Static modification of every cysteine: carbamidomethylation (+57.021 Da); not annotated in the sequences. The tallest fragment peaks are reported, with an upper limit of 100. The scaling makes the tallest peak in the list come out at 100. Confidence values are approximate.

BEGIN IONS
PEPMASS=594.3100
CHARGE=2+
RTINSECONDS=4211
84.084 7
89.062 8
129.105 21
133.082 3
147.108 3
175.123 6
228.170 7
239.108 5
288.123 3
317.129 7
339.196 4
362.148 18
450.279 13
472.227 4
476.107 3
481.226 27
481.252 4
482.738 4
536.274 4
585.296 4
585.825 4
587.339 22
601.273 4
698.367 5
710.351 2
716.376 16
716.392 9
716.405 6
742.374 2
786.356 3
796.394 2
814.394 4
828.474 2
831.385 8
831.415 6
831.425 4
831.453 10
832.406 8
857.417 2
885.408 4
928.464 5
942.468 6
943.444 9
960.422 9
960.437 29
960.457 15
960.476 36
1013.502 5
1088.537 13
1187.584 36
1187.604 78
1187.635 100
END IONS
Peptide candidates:
  VKEDEHFKR (confidence 0.99)
Molecular formula: C52H82N16O16
Calculated monoisotopic mass: 1186.6095 Da
Mass error: -3.4 ppm
Explained intensity: 21%
Bonds covered: 8 of 8
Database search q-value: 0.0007
From protein: Chaperone protein DnaJ (dnaJ, O25890)
Position in protein: 247-255
Precursor neutral mass: 1186.605 Da
Residues whose order the peaks leave open: none
Matched peaks: 228.17 = b2+, 450.28 = y3+, 536.27 = y8-NH3++, 585.30 = precursor-H2O++, 587.34 = y4+, 601.27 = b5+, 698.37 = y5-H2O+, 716.38 = y5+, 814.39 = y6-NH3+, 831.42 = y6+, 857.42 = a7+, 885.41 = b7+, 943.44 = y7-NH3+, 960.46 = y7+, 1013.50 = b8+, 1088.54 = y8+

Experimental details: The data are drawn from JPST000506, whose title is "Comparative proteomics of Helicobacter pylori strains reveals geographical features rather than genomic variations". The sample: organism: Helicobacter pylori. The protease here was trypsin.